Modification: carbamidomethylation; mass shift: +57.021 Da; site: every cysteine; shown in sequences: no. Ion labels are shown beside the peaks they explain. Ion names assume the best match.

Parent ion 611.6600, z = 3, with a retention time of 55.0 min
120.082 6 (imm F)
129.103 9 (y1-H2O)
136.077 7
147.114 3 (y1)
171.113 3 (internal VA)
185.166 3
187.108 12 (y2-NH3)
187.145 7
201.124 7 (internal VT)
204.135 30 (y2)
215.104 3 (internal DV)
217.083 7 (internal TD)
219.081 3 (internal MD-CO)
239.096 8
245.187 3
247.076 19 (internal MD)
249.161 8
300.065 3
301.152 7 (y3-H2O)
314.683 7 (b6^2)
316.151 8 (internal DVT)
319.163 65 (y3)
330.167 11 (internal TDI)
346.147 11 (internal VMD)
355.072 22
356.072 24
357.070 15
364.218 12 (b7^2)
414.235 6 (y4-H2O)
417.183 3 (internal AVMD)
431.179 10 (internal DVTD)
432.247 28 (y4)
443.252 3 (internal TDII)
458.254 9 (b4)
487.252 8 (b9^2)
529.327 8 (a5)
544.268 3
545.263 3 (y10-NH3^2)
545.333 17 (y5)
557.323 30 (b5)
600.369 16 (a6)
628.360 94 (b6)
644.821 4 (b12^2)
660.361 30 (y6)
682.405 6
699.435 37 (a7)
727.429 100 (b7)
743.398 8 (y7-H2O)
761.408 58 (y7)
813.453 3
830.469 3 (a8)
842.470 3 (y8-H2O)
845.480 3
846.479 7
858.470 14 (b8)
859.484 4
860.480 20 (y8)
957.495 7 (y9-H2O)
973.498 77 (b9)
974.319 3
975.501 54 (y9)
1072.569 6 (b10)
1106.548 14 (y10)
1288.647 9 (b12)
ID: RPFGVAVMDVTDIIN(+0.98)GK
ID confidence: secure
PTMs: deamidation on N15
Calculated monoisotopic mass: 1831.9502 Da
Source protein: Dedicator of cytokinesis protein 1 (DOCK1, Q14185)
Residues: 323-339
Order not fixed by the main ion series: R1-G4

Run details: Origin (species): Homo sapiens. Proteins were digested with trypsin. Spectra were acquired by HCD fragmentation.